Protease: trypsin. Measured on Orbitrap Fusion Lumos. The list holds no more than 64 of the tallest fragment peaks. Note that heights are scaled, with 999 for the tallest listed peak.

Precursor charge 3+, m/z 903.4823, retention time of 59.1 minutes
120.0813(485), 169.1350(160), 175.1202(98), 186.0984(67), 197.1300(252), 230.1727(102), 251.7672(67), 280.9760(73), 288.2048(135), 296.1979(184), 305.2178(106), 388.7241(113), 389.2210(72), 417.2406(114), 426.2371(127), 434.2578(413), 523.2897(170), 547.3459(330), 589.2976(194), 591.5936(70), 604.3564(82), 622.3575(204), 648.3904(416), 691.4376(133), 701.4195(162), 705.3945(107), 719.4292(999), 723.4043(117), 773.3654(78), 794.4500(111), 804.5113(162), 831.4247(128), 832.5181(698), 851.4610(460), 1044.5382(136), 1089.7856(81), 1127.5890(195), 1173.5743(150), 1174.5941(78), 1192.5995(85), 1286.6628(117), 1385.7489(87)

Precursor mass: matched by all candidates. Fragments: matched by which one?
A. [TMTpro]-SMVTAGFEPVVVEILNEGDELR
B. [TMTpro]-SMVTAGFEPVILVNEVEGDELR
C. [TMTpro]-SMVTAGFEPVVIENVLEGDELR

C. Matches among the b and y ions: 12 for A, 11 for B and 14 for C.

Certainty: 99%
Ion assignments: 120.0813 = imm(F), 175.1202 = y1, 288.2048 = y2, 296.1979 = int(PVV), 305.2178 = intact tag, 523.2897 = b2, 589.2976 = y5, 604.3564 = b3-H2O, 622.3575 = b3, 705.3945 = b4-H2O, 723.4043 = b4, 794.4500 = b5, 831.4247 = y7, 851.4610 = b6, 1044.5382 = y9, 1127.5890 = b8, 1173.5743 = y10, 1286.6628 = y11, 1385.7489 = y12